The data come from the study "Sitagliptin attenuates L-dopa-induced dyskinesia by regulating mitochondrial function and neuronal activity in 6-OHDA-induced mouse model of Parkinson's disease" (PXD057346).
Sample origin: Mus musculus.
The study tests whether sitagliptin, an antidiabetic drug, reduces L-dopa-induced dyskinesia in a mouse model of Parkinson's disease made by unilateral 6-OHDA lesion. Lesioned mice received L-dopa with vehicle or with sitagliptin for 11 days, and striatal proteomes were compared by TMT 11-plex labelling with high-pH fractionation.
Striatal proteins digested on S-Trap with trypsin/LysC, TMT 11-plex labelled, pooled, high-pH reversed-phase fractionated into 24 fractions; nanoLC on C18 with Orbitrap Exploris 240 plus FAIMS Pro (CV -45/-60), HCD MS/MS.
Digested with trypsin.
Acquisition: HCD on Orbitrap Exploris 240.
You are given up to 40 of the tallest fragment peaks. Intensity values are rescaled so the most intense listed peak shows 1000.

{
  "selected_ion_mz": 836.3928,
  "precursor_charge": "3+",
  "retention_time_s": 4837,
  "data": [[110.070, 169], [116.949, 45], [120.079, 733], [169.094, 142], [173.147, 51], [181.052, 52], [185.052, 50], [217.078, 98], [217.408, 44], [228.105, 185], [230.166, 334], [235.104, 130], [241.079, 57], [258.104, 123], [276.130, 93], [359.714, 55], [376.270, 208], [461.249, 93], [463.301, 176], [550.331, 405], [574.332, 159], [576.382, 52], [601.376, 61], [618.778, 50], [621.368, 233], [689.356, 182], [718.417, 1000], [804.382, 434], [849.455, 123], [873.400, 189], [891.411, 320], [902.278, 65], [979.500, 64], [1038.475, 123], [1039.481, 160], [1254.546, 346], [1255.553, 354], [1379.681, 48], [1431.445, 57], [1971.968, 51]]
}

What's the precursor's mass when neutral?
(m/z − 1.00728) × 3 = 2506.157 Da.

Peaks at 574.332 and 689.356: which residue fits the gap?
The interval measures 115.024 and matches aspartate (D), residue mass 115.027.

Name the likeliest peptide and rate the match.
[TMT6plex]-SGSIDDSFTDFQEMPASSK[TMT6plex], almost certain

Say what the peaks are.
376.270 y1 | 463.301 y2 | 550.331 y3 | 621.368 y4 | 718.417 y5 | 359.714 y5^2+ | 849.455 y6 | 461.249 b3 | 574.332 b4 | 689.356 b5 | 804.382 b6 | 891.411 b7 | 1038.475 b8 | 1254.546 b10 | 873.400 b7-18 | 169.094 int(PA) | 217.078 int(TD) | 235.104 int(SF) | 258.104 int(QE) | 276.130 int(FQ) | 120.079 immonium F | 230.166 whole tag | 1039.481 b8 iso1 | 1255.553 b10 iso1

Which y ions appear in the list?
y1, y2, y3, y4, y5 and y6.